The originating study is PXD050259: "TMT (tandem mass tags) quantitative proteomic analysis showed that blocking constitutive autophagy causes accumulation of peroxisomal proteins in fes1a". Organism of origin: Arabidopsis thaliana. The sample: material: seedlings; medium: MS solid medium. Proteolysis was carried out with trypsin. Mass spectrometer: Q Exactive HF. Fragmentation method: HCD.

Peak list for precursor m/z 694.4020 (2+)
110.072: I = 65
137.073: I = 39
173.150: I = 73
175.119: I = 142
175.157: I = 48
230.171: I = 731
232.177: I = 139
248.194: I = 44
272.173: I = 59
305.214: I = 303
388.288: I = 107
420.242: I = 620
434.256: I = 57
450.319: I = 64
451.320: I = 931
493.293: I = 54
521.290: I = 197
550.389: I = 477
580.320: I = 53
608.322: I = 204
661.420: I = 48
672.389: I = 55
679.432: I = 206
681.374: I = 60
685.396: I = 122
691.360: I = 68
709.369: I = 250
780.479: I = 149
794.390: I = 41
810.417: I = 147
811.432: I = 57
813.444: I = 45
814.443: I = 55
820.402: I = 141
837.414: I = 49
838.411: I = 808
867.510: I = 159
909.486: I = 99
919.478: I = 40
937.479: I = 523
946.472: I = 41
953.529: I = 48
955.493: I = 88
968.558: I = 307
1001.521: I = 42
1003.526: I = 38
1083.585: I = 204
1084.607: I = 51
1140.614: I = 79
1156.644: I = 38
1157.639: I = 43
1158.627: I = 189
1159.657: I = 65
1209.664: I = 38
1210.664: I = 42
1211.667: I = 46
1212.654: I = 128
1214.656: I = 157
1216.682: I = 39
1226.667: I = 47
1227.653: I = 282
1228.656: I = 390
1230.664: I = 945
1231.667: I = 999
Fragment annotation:
m/z 451.320: y(1)+
m/z 838.411: b(5)+
m/z 420.242: b(1)+
m/z 937.479: b(6)+
m/z 550.389: y(2)+
m/z 968.558: y(6)+
m/z 305.214: tag ion
m/z 709.369: b(4)+
m/z 679.432: y(3)+
m/z 608.322: b(3)+
m/z 521.290: b(2)+
m/z 867.510: y(5)+
m/z 780.479: y(4)+
m/z 810.417: a(5)+
m/z 820.402: b(5)-H2O+
m/z 685.396: precursor-H2O++
m/z 909.486: a(6)+
m/z 691.360: b(4)-H2O+
m/z 681.374: a(4)+
m/z 434.256: y(5)++
m/z 493.293: a(2)+
m/z 580.320: a(3)+
m/z 661.420: y(3)-H2O+
m/z 919.478: b(6)-H2O+
Candidate sequences:
#1 [+304.2071]-DTSTEVK[+304.2071] (confidence 99%)
Modified residues: a TMTpro tag on the N-terminus and a TMTpro tag on K7 | Molecular formula: C47[13C]14H104N10[15N]4O21 | Bonds covered: 6 of 6 | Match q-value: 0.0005 | Order not shown by the fragments: none